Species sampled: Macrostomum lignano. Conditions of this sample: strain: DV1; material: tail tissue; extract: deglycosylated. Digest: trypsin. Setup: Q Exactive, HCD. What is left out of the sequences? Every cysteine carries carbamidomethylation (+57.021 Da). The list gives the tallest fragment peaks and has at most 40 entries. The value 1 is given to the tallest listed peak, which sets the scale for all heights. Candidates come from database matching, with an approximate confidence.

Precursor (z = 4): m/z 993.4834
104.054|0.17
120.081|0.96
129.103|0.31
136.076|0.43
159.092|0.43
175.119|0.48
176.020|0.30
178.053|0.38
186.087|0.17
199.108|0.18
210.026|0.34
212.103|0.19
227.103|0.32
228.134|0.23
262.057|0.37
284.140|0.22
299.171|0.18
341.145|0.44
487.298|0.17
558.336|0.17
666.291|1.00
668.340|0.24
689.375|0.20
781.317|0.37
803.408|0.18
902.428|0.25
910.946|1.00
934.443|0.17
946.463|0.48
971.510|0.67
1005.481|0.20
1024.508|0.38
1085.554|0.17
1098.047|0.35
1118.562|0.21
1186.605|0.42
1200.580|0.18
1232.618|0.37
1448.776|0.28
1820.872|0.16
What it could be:
- FNKDGQLMAINPENGFFGVAPGTNHQTNPNAMAALQR, highly likely, 90%
Modified residues: none | Formula: C172H264N52O53S2 | Monoisotopic mass: 3969.9003 Da | Share of listed intensity explained: 65% | Order not fixed by the main ion series: F1-L7, P12-F16, G18-V19, P21-Q26, P29-A31, A34-Q36
Annotation: {"Imm-M": 104.054, "Imm-F": 120.081, "y1+": 175.119, "internal GQ": 186.087, "internal PE-CO": 199.108, "internal NP": 212.103, "internal PE": 227.103, "internal IN": 228.134, "internal GQL": 299.171, "internal NPE": 341.145, "y4+": 487.298, "y5+": 558.336, "y6+": 689.375, "b7+": 803.408, "y17-NH3++": 902.428, "y17++": 910.946, "b8+": 934.443, "y18++": 946.463, "y9+": 971.510, "b9+": 1005.481, "y20++": 1024.508, "y10+": 1085.554, "y21++": 1098.047, "b10+": 1118.562, "y11+": 1186.605, "b11+": 1232.618, "y17+": 1820.872}